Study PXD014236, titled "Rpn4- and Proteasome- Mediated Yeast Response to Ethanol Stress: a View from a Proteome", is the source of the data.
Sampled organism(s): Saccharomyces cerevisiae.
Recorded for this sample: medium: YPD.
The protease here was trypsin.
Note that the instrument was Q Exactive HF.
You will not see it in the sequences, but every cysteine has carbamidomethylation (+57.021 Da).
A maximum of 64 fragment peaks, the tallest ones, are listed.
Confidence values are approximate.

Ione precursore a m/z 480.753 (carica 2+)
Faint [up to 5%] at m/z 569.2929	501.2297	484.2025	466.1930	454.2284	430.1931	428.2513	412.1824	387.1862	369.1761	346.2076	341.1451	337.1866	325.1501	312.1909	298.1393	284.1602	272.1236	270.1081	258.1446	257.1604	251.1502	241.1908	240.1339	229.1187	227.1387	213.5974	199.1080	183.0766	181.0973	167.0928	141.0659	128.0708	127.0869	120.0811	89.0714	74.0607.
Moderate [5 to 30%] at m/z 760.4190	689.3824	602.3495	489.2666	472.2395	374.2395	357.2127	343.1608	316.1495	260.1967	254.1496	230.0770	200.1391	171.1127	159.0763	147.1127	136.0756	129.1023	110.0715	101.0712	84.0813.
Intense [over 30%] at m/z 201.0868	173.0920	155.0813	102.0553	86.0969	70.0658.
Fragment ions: {"y1": 147.11, "y2": 260.20, "y3": 374.24, "y4": 489.27, "y5": 602.35, "y6": 689.38, "y7": 760.42, "b2": 201.09, "b3": 272.12, "b5": 472.24, "y1-H2O": 129.10, "y3-NH3": 357.21, "b2-H2O": 183.08, "b4-H2O": 341.15, "b5-H2O": 454.23, "a2": 173.09, "internal-AS-H2O": 141.07, "internal-AS": 159.08, "internal-ID": 229.12, "internal-DN": 230.08, "internal-SID-H2O": 298.14, "internal-SID": 316.15, "internal-IDN": 343.16, "internal-ASID": 387.19, "internal-SIDN": 430.19, "imm K-NH3": 84.08, "imm L/I": 86.10, "imm E": 102.06}
Suggested sequence: AEASIDNLK 99%
Modified residues: none; Matched intensity: 71%; Backbone bonds with an ion: 7 of 8; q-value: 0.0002; Protein match: Protein ZEO1 (ZEO1, Q08245); Protein positions: 37-45; Protein's organism: Saccharomyces cerevisiae; Residues whose order the peaks leave open: A1-E2